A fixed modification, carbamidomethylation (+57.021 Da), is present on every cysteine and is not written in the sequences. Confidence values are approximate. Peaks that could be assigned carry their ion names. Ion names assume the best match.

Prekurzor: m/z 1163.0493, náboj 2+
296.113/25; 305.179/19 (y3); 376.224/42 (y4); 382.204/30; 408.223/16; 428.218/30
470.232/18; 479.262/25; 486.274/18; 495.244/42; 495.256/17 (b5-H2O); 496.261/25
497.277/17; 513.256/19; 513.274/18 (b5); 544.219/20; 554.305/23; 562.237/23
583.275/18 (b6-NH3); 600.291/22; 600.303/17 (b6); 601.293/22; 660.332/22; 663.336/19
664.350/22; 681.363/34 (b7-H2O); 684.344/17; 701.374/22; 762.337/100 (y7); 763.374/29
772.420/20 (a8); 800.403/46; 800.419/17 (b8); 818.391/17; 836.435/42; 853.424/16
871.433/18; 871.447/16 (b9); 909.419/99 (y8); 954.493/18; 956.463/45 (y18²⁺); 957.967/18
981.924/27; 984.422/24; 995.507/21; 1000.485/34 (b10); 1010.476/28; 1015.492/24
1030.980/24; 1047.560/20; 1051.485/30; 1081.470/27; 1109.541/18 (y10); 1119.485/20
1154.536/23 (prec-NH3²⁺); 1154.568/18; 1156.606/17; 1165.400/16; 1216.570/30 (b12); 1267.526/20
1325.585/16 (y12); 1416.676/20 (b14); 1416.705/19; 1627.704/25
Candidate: SPQTVSVTAETDTVFPCEATGK, 95%
PTMs: only the fixed ones; Precursor error: -0.1 ppm; Intensity explained: 37%; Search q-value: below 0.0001; Protein: Matrix-remodeling-associated protein 5 (MXRA5, Q9NR99); Protein positions: 1859-1880; Species: Homo sapiens

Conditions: Sample: Homo sapiens. The sample: material: esophagogastric junction tissue. Enzyme used for proteolysis: trypsin. The mass spectrometer used for acquisition was autoflex.